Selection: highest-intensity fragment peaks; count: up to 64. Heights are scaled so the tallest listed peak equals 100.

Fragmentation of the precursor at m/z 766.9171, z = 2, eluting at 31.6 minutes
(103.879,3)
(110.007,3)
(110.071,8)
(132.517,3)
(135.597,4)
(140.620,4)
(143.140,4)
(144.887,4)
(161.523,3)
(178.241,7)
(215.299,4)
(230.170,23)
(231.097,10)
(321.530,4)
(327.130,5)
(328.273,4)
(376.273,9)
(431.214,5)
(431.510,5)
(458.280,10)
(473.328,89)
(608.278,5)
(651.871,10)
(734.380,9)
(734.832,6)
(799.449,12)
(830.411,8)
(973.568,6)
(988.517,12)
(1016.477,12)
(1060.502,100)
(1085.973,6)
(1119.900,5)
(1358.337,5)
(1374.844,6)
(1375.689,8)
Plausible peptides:
#1 TEISFRPNDPK[TMT6plex] (confidence 0.99)
Chemical formula: C65[13C]4H110N17[15N]O21; Calculated monoisotopic mass: 1531.8197 Da; Mass error: -0.1 ppm; Intensity explained: 65%; Cleavages seen: 5 of 10; Species: Felis catus; Residues whose order the peaks leave open: T1-E2, I3-S4, F5-R6, P7-D9
Identified fragments:
376.273  y1
473.328  y2
799.449  y5
651.871  y9 2+
231.097  b2
431.214  b4
734.380  b6
1060.502  b9
327.130  PND internal
230.170  intact tag

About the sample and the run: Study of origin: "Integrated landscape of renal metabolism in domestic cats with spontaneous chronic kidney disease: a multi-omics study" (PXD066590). Sample source (organism): Felis catus. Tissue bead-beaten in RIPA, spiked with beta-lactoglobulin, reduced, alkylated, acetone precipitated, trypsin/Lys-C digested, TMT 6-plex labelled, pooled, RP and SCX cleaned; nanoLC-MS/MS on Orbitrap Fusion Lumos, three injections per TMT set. Recorded for this sample: material: kidney cortex. Proteins were proteolysed with trypsin. Mass spectrometer used: Orbitrap Fusion Lumos.